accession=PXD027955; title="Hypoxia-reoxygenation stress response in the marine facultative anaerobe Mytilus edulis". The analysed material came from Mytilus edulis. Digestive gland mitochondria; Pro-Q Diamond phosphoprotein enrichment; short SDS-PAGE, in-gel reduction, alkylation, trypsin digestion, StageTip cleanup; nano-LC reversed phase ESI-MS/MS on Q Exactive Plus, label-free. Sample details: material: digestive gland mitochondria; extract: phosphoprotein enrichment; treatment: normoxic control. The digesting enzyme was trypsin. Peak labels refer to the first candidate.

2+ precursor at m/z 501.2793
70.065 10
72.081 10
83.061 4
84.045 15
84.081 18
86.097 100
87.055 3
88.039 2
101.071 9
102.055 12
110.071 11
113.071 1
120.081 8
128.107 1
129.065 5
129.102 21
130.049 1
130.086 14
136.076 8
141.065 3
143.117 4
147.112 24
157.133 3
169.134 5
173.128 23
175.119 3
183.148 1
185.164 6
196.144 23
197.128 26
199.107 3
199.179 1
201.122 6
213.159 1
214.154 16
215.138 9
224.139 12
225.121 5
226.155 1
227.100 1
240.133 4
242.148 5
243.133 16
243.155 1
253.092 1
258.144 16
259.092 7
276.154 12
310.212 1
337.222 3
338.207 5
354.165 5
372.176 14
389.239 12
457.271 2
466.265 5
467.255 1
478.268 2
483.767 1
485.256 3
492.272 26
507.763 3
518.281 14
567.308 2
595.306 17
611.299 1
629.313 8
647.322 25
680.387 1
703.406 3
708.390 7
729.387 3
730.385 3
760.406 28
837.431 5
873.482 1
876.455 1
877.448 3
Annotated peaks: y1 147.112 | y2 276.154 | y3 389.239 | y4 518.281 | y5 647.322 | y6 760.406 | y7 873.482 | b2 242.148 | y1-H2O 129.102 | y1-NH3 130.086 | y2-H2O 258.144 | y5-H2O 629.313 | b2-H2O 224.139 | b2-NH3 225.121 | b3-H2O 337.222 | b3-NH3 338.207 | b4-H2O 466.265 | b5-H2O 595.306 | b6-H2O 708.390 | b7-H2O 837.431 | a1 101.071 | a2 214.154 | prec-H2O++ 492.272 | int. LE-CO 215.138 | int. LE 243.133 | int. EE 259.092 | int. LEE-H2O 354.165 | int. LEE 372.176 | int. LLEE 485.256 | immonium E-H2O 84.045 | immonium K-NH3 84.081 | immonium L/I 86.097 | immonium E 102.055
Plausible peptides:
1) QLLEELEK [high]
Modifications: none | Error: -0.0 ppm | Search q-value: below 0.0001 | Neutral mass: 1000.544 Da | Residues the ladder does not order: none